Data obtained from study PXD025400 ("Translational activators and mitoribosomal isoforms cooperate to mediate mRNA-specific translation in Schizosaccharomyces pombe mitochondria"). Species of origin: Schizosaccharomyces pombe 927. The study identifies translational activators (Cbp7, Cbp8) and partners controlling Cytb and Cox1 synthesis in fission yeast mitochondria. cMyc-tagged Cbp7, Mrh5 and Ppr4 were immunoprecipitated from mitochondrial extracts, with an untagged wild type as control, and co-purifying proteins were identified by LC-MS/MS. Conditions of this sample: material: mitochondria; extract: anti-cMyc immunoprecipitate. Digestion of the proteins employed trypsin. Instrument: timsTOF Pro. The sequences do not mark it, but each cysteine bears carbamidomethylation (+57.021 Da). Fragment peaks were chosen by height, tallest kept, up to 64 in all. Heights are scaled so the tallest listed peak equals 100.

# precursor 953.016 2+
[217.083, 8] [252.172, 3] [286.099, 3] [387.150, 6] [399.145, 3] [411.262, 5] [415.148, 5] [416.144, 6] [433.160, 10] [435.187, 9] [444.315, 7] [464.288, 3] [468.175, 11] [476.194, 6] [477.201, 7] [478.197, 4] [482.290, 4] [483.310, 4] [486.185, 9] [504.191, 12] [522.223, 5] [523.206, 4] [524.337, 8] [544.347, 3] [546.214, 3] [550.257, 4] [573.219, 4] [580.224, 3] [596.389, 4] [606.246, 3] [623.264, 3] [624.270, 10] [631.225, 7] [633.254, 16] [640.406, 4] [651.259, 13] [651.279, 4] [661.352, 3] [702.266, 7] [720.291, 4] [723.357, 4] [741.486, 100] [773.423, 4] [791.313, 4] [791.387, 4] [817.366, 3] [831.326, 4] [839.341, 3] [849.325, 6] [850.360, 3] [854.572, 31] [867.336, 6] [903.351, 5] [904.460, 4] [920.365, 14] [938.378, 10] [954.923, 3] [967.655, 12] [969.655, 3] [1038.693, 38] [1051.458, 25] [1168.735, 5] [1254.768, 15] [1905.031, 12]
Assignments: {"217.083": "b2", "411.262": "LIPS internal", "415.148": "b4-H2O", "433.160": "b4", "435.187": "SEAF internal", "444.315": "y4", "486.185": "b5-H2O", "504.191": "b5", "623.264": "a6", "633.254": "b6-H2O", "651.259": "b6", "741.486": "y7", "839.341": "a8", "849.325": "b8-H2O", "854.572": "y8", "867.336": "b8", "920.365": "b9-H2O", "938.378": "b9", "967.655": "y9", "1038.693": "y10", "1051.458": "b10", "1254.768": "y12", "1905.031": "precursor"}
Candidate sequences: {"ESSEAFSEALIPSLLALK": 0.99}
Elemental formula: C86H141N19O29 | Share of listed intensity explained: 66% | Bond coverage: 9 of 17 | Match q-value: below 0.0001